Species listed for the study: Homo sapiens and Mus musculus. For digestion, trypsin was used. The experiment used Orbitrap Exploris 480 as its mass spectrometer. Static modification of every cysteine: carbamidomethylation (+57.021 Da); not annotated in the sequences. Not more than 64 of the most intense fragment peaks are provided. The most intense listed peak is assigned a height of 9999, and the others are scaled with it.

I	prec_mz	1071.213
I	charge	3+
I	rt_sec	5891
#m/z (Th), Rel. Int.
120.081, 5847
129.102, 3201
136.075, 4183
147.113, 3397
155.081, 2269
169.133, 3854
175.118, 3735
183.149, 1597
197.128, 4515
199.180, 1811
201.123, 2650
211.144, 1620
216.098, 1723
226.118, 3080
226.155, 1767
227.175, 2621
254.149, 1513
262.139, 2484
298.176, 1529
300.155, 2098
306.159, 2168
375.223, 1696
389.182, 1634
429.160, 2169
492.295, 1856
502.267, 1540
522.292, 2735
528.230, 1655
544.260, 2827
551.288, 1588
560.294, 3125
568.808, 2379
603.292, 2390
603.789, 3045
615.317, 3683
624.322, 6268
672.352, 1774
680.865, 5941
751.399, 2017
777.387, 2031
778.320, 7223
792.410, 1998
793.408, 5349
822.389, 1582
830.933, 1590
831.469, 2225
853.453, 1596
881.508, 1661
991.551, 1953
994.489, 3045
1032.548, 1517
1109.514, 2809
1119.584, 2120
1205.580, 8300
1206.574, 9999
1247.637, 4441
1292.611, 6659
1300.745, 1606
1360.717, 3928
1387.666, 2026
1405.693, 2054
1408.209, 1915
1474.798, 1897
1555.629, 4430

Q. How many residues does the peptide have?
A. It has 29 residues.

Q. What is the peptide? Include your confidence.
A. {"LLQHPELSNSQLLADFLSPNGGETQFLDK": 0.99}

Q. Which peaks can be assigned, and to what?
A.
147.113	y1
262.139	y2
375.223	y3
522.292	y4
751.399	y6
994.489	y9
1205.580	y11
603.292	y11^2
1292.611	y12
1405.693	y13
227.175	b2
492.295	b4
831.469	b7
1032.548	b9
1119.584	b10
560.294	b10^2
1247.637	b11
624.322	b11^2
1360.717	b12
680.865	b12^2
129.102	y1-H2O
551.288	b10-H2O^2
615.317	b11-H2O^2
672.352	b12-NH3^2
199.180	a2
201.123	int. LS
216.098	int. SQ
298.176	int. LSP
300.155	int. LAD
120.081	immonium F
603.789	y11^2 M+1
1206.574	y11 M+1

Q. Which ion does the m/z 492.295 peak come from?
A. Peak m/z 492.295 -> b4: the first 4 residues (LLQH), charge 1+.

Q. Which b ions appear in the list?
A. b2, b4, b7, b9, b10, b11 and b12.

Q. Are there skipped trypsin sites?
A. No.

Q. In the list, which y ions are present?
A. y1, y2, y3, y4, y6, y9, y11, y12 and y13.